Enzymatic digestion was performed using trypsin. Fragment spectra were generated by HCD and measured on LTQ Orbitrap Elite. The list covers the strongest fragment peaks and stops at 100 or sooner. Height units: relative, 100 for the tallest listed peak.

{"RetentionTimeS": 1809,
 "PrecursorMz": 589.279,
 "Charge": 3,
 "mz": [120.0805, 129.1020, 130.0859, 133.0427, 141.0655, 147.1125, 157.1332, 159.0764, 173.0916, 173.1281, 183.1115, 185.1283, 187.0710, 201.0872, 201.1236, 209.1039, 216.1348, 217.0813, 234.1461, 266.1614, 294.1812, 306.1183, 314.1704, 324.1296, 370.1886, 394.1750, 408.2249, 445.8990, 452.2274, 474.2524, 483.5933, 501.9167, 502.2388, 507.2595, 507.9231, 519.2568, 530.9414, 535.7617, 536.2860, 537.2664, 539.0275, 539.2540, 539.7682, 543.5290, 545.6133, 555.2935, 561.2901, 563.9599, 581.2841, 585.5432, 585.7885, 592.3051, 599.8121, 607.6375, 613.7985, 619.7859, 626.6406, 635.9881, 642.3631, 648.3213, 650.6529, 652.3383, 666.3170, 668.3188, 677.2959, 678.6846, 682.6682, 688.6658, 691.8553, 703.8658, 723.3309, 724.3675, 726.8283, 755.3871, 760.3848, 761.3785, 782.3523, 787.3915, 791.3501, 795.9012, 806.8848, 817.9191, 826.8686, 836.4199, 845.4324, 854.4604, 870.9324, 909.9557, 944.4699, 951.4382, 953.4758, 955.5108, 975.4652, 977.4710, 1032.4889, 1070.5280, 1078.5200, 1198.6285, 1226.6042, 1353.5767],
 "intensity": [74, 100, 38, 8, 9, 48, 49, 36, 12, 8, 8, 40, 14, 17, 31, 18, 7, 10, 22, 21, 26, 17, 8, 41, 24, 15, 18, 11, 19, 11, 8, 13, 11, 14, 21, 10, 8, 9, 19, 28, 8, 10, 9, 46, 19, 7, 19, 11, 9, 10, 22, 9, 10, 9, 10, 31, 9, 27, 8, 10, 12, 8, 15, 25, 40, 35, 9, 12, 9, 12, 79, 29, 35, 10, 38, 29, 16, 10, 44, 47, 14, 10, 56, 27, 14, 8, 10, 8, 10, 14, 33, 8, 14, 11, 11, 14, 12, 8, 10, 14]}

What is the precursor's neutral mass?
First m/z − 1.00728, then × 3: 1764.815 Da.

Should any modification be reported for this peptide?
Yes, as follows: carbamidomethylation on C6 and carbamidomethylation on C13.

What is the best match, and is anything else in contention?
IAEVDC[Carbamidomethyl]TAERNIC[Carbamidomethyl]SK
Reliability: 0.99
Other contenders: none close

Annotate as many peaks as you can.
129.1020 is y_1-18, 130.0859 is y_1-17, 133.0427 is immonium C(cam), 147.1125 is y_1, 157.1332 is a_2, 185.1283 is b_2, 216.1348 is y_2-18, 234.1461 is y_2, 314.1704 is b_3, 394.1750 is y_3, 507.2595 is y_4, 539.7682 is y_9^2, 619.7859 is y_10^2, 677.2959 is y_11^2, 726.8283 is y_12^2, 760.3848 is y_6-17, 782.3523 is y_13-18^2, 791.3501 is y_13^2, 826.8686 is y_14^2, 977.4710 is y_8, 1078.5200 is y_9, 1353.5767 is y_11